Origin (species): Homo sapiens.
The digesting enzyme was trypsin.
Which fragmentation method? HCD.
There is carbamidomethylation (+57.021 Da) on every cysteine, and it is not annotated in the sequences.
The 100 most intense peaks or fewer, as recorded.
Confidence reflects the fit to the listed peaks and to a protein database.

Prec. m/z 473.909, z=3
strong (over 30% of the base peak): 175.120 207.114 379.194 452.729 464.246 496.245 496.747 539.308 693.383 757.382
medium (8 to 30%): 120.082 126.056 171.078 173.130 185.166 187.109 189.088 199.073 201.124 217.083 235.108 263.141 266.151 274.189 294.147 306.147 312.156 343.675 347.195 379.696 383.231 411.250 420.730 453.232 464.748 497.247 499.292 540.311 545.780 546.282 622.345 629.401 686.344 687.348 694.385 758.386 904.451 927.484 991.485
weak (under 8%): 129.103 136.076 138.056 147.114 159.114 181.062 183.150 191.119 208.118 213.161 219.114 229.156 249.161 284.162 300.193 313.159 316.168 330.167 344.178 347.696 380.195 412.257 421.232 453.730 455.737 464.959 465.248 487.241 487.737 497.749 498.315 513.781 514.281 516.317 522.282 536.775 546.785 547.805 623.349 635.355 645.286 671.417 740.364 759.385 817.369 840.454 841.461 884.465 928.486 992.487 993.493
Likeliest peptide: ESLVSFAM(ox)QHVR (high)
Modifications: oxidation on M8; Formula: C61H98N18O19S; Explained intensity: 87%; Backbone bonds with an ion: 10 of 11; Precursor neutral mass: 1418.705 Da
Fragment annotation:
  496.245 y(8)++
  207.114 int SF-CO
  757.382 y(6)
  496.747 y(8)++ M+1
  379.194 y(6)++
  693.383 y(6)-CH4SO
  452.729 y(7)++
  464.246 y(8)-CH4SO++
  539.308 y(4)
  175.120 y(1)
  235.108 int SF
  411.250 y(3)
  686.344 y(5)
  120.082 F immonium
  622.345 y(5)-CH4SO
  185.166 int LV-CO
  545.780 y(9)++
  312.156 b(3)-H2O
  464.748 y(8)-CH4SO++ M+1
  347.195 y(6)-CH4SO++
  199.073 b(2)-H2O
  758.386 y(6) M+1
  274.189 y(2)
  497.247 y(8)++ M+2
  453.232 y(7)++ M+1
  420.730 y(7)-CH4SO++
  379.696 y(6)++ M+1
  694.385 y(6)-CH4SO M+1
  217.083 b(2)
  343.675 y(5)++
  306.147 int SFA
  991.485 y(8)
  189.088 a(2)
  546.282 y(9)++ M+1
  927.484 y(8)-CH4SO
  173.130 int SL-CO
  687.348 y(5) M+1
  201.124 int SL
  904.451 y(7)
  540.311 y(4) M+1
  187.109 int VS
  840.454 y(7)-CH4SO
  421.232 y(7)-CH4SO++ M+1
  513.781 y(9)-CH4SO++
  208.118 int SF-CO M+1
  623.349 y(5)-CH4SO M+1
  928.486 y(8)-CH4SO M+1
  347.696 y(6)-CH4SO++ M+1
  759.385 y(6) M+2
  213.161 int LV
  992.487 y(8) M+1
  453.730 y(7)++ M+2
  514.281 y(9)-CH4SO++ M+1
  487.737 y(8)-NH3++
  497.749 y(8)++ M+3
  380.195 y(6)++ M+2
  159.114 int VS-CO
  487.241 y(8)-H2O++
  465.248 y(8)-CH4SO++ M+2
  219.114 int FA
  412.257 y(3) M+1
  191.119 int FA-CO
  330.167 b(3)
  546.785 y(9)++ M+2
  313.159 b(3)-H2O M+1
  344.178 y(5)++ M+1
  536.775 y(9)-H2O++
  300.193 int SLV
  993.493 y(8) M+2
  522.282 y(4)-NH3
  841.461 y(7)-CH4SO M+1